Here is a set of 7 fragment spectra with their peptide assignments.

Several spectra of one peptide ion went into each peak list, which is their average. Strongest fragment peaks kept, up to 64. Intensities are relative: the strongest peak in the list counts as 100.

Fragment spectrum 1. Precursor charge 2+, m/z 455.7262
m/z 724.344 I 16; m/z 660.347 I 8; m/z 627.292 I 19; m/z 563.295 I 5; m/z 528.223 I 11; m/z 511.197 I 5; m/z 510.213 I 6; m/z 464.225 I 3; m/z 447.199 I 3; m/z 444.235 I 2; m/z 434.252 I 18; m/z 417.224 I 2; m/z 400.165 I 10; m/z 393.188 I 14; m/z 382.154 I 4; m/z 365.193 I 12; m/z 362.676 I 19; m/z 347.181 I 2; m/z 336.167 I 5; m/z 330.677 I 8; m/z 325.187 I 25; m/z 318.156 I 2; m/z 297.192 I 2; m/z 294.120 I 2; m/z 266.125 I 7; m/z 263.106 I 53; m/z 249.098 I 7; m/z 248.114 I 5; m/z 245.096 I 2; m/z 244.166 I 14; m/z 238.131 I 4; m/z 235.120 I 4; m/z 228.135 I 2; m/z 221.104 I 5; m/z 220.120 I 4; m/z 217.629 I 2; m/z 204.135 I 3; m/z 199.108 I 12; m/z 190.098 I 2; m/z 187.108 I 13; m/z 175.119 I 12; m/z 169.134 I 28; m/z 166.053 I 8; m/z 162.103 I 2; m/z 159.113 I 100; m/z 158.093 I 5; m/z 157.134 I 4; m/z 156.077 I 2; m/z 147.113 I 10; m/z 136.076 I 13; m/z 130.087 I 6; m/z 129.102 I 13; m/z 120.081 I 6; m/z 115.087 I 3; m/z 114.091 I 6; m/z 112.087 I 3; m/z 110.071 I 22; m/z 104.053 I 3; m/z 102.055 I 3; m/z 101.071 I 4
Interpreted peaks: y1 166.05, y2 263.11, y3 400.17, y4 528.22, y5 627.29, y6 724.34, y6++ 362.68, b2 187.11, y1-CH4SO 102.06, y2-CH4SO 199.11, y2-H2O 245.10, y3-CH4SO 336.17, y3-H2O 382.15, y4-CH4SO 464.23, y4-H2O 510.21, y4-NH3 511.20, y5-CH4SO 563.30, y6-CH4SO 660.35, y6-CH4SO++ 330.68, a2 159.11, int(VQ) 228.14, int(HP) 235.12, int(QH-CO) 238.13, int(QH) 266.13, int(PVQ) 325.19, int(VQH) 365.19, Imm-Q 101.07, Imm-M 104.05, Imm-H 110.07
Suggested sequence: SVPVQHPM(ox)
Confidence: confident, 99%
PTMs: oxidation on M8

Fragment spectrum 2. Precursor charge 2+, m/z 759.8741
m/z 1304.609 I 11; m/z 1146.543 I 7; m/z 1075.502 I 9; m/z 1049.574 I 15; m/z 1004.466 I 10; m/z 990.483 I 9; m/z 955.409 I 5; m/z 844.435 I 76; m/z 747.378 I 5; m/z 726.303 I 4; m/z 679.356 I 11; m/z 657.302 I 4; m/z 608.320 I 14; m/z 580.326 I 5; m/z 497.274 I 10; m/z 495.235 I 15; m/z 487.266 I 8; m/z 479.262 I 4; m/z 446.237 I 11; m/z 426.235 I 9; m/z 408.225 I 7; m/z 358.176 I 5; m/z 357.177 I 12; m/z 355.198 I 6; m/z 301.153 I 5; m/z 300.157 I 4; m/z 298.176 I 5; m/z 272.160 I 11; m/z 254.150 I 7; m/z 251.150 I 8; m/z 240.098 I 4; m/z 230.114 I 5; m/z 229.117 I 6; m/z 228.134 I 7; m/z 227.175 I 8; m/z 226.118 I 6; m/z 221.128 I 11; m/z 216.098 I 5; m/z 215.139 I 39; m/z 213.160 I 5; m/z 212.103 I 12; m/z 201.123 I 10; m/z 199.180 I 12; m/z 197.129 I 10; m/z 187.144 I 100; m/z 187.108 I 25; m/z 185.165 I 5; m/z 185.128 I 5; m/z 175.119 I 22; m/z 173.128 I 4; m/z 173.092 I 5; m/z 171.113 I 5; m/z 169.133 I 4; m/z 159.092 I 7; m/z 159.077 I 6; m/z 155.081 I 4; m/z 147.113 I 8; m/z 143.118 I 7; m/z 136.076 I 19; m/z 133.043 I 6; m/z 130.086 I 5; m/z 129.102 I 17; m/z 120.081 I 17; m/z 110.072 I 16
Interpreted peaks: y4 487.27, y6 747.38, y7 844.44, y8 1004.47, y9 1075.50, y10 1146.54, y12 1304.61, b2 215.14, b3 272.16, b2-H2O 197.13, b3-H2O 254.15, b4-H2O 355.20, b5-H2O 426.24, b6-H2O 497.27, b7-H2O 657.30, a2 187.14, int(LG-CO) 143.12, int(TA-H2O) 155.08, int(GT) 159.08, int(LG) 171.11, int(TA) 173.09, int(IA) 185.13, int(GTA-H2O) 212.10, int(GTA) 230.11, int(HI) 251.15, int(GTAA) 301.15, int(PPY) 358.18, int(PPYH) 495.24, int(PPYHI) 608.32, int(PPYHIA) 679.36, Imm-H 110.07, Imm-F 120.08, Imm-C(cam) 133.04, Imm-Y 136.08
Suggested sequence: TLGTAAC(cam)PPYHIAF
Confidence: confident, 99%
PTMs: carbamidomethylation on C7

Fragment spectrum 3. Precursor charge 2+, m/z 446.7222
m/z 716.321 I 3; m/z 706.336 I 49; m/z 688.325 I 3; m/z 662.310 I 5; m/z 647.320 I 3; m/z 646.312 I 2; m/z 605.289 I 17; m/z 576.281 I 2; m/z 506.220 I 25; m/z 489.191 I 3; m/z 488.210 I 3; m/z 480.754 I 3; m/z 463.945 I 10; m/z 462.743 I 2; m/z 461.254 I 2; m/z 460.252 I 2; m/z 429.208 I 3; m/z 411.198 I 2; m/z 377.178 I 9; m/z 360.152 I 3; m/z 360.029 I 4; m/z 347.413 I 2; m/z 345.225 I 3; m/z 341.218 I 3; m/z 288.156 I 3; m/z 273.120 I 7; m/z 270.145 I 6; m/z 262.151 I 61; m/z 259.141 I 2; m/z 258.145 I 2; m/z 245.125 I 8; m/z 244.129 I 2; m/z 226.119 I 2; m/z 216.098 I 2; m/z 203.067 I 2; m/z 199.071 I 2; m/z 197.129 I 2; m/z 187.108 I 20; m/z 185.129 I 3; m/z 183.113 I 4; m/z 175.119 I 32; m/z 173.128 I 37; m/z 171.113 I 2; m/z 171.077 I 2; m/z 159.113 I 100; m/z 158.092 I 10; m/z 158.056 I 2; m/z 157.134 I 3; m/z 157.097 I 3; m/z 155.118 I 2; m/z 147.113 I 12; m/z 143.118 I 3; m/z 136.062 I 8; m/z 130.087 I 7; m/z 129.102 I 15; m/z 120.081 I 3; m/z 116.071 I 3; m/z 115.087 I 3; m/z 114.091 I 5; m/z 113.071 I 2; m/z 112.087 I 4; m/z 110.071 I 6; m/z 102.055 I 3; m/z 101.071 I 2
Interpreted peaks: y1 175.12, y2 262.15, y3 377.18, y4 506.22, y5 605.29, y6 706.34, b2 187.11, b3 288.16, y1-NH3 158.09, y2-NH3 245.13, y3-NH3 360.15, y4-H2O 488.21, y4-NH3 489.19, y6-H2O 688.33, b3-H2O 270.15, a2 159.11, int(DS) 203.07, Imm-E 102.06, Imm-R-NH3 112.09
Suggested sequence: SVTVEDSR
Confidence: confident, 99%
PTMs: none

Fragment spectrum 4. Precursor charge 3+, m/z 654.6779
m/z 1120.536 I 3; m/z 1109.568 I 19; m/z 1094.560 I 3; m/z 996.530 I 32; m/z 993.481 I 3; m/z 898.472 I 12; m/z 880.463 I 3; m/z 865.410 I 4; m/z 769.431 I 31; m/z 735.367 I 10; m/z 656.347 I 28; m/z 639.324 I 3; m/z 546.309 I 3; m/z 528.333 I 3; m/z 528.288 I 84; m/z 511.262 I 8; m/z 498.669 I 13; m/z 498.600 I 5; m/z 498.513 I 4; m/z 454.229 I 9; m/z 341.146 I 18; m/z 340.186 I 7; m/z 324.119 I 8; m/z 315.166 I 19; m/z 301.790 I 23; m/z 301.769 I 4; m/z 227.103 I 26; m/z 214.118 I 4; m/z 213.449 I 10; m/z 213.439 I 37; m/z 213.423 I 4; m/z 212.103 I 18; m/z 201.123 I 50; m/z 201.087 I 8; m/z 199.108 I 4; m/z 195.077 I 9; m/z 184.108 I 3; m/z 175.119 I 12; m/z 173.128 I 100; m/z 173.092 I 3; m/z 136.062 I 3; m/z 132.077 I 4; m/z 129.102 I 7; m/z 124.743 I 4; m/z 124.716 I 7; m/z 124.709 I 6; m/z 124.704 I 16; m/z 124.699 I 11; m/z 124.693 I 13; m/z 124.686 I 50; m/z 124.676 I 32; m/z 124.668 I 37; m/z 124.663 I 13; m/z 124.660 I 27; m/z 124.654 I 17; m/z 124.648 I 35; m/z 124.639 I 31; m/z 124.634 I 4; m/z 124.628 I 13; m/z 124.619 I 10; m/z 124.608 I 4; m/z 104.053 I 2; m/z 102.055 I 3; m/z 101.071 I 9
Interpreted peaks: y1 175.12, y5 528.29, y6 656.35, y7 769.43, y8 898.47, y10 1109.57, b2 199.11, y5-NH3 511.26, y6-NH3 639.32, y8-H2O 880.46, int(TVN) 315.17, int(PEI) 340.19, int(NPE) 341.15, int(NPEI) 454.23, Imm-Q 101.07, Imm-E 102.06
Suggested sequence: TPLGHFTVNPEIQPGAQR
Confidence: fairly confident, 90%
PTMs: none

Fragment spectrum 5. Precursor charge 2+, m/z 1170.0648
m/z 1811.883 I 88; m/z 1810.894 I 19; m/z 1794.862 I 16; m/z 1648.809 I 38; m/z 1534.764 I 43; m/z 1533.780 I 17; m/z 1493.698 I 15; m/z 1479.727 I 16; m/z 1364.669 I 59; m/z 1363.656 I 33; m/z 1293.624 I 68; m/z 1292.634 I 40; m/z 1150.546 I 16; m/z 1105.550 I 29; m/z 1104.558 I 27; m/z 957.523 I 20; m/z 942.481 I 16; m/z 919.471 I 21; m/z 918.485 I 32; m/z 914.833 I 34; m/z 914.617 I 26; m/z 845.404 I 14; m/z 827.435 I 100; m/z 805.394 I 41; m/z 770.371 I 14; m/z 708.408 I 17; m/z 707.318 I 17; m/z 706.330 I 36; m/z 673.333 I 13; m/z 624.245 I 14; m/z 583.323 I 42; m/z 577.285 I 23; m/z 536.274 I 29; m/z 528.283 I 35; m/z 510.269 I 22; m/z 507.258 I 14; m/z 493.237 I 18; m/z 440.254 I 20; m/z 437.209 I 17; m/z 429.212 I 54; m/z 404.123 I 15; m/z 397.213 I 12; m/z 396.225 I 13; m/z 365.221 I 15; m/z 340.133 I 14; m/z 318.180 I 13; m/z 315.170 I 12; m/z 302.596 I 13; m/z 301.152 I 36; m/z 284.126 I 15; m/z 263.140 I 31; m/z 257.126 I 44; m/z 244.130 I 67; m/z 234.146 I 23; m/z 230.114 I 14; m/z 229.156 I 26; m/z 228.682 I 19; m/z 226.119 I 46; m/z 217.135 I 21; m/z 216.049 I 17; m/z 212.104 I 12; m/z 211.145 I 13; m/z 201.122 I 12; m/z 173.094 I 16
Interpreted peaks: y2 234.15, y5 577.29, y6 706.33, y7 805.39, y8 918.49, y11 1292.63, y12 1363.66, y14 1533.78, y15 1648.81, y16 1811.88, b2 173.09, b3 301.15, b4 429.21, b5 528.28, b11 1104.56, b14 1534.76, y16-NH3 1794.86, b3-NH3 284.13, b5-H2O 510.27, b6-H2O 673.33, b8-H2O 845.40, b11 isotope 1105.55
Suggested sequence: TAQQVYN(deam)GLAGMWLVEDEVSK
Confidence: confident, 99%
PTMs: deamidation on N7

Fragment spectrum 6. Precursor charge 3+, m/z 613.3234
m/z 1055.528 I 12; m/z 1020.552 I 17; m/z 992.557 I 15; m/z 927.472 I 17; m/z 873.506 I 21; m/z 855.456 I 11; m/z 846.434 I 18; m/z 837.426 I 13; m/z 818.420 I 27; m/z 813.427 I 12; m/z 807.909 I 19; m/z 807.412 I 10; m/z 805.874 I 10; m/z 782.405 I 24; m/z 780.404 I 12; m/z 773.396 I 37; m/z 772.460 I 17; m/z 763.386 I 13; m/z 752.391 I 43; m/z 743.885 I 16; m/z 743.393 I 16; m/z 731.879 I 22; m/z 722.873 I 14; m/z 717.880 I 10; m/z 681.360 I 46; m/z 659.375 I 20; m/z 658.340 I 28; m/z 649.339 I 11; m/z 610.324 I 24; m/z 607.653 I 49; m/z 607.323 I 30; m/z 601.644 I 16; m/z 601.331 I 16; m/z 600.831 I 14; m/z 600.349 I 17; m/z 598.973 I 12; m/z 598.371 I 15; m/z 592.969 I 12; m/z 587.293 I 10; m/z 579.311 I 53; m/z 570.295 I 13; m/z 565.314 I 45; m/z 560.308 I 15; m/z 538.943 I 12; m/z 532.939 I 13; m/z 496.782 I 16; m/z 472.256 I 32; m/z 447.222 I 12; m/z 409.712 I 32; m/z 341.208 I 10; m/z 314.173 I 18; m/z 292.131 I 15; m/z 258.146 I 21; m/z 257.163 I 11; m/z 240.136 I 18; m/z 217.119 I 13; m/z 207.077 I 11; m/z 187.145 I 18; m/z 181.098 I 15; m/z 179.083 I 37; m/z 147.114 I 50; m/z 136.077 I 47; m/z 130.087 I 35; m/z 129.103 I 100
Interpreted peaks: y1 147.11, y5 610.32, y6 681.36, y7 818.42, y7++ 409.71, b4 472.26, b5 600.35, b9 1020.55, b10++ 579.31, b12++ 658.34, b13++ 731.88, b14++ 782.41, b15++ 846.43, y1-H2O 129.10, y1-NH3 130.09, y2-H2O 257.16, y2-NH3 258.15, b6-H2O++ 341.21, b12-H2O++ 649.34, b13-H2O++ 722.87, b14-H2O++ 773.40, b15-H2O++ 837.43, a9 992.56, prec-H2O+++ 607.32, prec-NH3+++ 607.65
Suggested sequence: SRLDKVSSFHASFTQK
Confidence: confident, 99%
PTMs: none

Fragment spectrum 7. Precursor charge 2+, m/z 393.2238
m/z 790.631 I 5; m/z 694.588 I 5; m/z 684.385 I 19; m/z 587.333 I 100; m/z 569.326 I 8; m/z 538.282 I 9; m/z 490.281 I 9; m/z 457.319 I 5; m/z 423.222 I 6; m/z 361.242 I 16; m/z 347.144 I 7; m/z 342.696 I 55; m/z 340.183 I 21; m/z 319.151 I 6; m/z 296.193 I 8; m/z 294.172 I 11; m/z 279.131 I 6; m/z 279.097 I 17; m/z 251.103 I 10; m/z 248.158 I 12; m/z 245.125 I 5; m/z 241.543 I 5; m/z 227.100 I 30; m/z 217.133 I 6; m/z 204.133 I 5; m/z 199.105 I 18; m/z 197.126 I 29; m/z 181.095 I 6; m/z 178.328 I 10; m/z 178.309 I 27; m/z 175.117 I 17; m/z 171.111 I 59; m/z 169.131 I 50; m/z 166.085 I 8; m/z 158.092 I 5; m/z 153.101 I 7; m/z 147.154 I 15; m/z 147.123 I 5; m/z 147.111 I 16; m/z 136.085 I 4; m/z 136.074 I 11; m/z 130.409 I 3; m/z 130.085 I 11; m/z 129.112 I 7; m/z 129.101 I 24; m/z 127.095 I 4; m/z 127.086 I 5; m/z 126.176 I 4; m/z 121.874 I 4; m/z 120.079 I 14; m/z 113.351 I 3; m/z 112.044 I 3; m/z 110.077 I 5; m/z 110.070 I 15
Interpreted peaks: y1 147.11, y2 248.16, y3 361.24, y4 490.28, y5 587.33, y5++ 294.17, y6 684.39, y6++ 342.70, b2 199.11, b5 538.28, y1-H2O 129.10, y1-NH3 130.09, y5-H2O 569.33, b2-H2O 181.10, a2 171.11, int(PE) 227.10, int(PEL) 340.18
Suggested sequence: TPPELTK
Confidence: confident, 99%
PTMs: none

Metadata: Organism(s): Escherichia coli. Fragmentation method: HCD.